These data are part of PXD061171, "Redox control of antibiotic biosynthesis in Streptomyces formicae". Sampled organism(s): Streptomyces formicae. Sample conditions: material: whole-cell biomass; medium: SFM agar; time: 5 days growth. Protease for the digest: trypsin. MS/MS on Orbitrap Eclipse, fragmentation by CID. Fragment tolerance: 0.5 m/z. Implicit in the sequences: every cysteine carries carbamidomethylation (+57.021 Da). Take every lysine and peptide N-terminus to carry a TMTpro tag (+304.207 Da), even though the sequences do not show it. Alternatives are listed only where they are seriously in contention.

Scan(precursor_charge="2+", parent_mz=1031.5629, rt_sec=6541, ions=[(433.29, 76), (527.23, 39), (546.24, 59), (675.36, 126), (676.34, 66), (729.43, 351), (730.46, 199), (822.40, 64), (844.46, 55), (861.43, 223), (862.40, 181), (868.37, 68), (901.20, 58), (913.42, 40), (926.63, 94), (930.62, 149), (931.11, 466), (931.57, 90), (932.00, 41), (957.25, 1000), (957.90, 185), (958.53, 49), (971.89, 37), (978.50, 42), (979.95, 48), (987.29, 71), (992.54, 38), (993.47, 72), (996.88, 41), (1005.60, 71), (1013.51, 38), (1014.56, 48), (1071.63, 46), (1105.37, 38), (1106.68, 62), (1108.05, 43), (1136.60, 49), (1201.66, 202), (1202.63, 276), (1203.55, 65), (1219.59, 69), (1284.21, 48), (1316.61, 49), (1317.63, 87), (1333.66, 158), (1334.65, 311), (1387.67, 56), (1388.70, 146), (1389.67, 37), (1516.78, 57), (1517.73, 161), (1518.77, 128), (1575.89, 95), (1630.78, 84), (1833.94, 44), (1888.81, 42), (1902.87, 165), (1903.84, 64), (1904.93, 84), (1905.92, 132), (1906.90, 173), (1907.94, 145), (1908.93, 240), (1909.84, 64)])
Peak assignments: {"729.43": "y6", "844.46": "y7", "1201.66": "y10", "1316.61": "y11", "1387.67": "y12", "1516.78": "y13", "433.29": "b2", "546.24": "b3", "675.36": "b4", "861.43": "b6", "992.54": "b7", "1333.66": "b10", "1517.73": "b12", "527.23": "y4-H2O", "676.34": "b4 iso1", "730.46": "y6 iso1", "1518.77": "b12 iso1"}
First choice: GAIEADMLLDAIQELR
Match probability: 99%
Monoisotopic mass: 2061.1101 Da; Precursor error: +0.6 ppm; Backbone bonds with an ion: 9 of 15; Protein match: Division initiation protein (KY5_1114c, A0A291Q3E7); Residues: 162-177; Measured neutral mass: 2061.111 Da; Residues the ladder does not order: G1-A2, A11-I12, Q13-R16